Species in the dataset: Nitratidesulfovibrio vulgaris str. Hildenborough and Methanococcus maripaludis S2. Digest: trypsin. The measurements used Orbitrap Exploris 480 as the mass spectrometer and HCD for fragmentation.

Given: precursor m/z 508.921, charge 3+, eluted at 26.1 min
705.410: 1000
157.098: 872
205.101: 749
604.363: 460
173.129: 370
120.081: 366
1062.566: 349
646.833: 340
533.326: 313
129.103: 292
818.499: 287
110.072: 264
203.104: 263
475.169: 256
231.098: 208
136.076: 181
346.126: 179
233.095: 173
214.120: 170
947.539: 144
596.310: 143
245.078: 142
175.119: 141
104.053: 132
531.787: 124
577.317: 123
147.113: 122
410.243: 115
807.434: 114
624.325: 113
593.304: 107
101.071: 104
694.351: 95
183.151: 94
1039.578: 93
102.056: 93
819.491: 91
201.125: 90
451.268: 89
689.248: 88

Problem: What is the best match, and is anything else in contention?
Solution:
#1 TMTEDEITAMVRK, 99%

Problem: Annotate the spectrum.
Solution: y6 (705.410) | a2 (205.101) | y5 (604.363) | y9 (1062.566) | y11²⁺ (646.833) | y4 (533.326) | y1-H2O (129.103) | y7 (818.499) | int TE-CO (203.104) | int TEDE (475.169) | int TE (231.098) | int TED (346.126) | b2 (233.095) | y8 (947.539) | y10²⁺ (596.310) | int ED (245.078) | imm M (104.053) | y9²⁺ (531.787) | y1 (147.113) | imm E (102.056) | b6-H2O (689.248)

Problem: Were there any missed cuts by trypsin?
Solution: Missed cleavages: 1; C-terminal to R12.

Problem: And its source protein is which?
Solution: Transcriptional regulator, putative (DVU_2527, Q728S6, Nitratidesulfovibrio vulgaris), residues 20 to 32.

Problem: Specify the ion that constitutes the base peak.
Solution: The identity of the m/z 705.410 peak is y6: the last 6 residues (TAMVRK), charge 1+.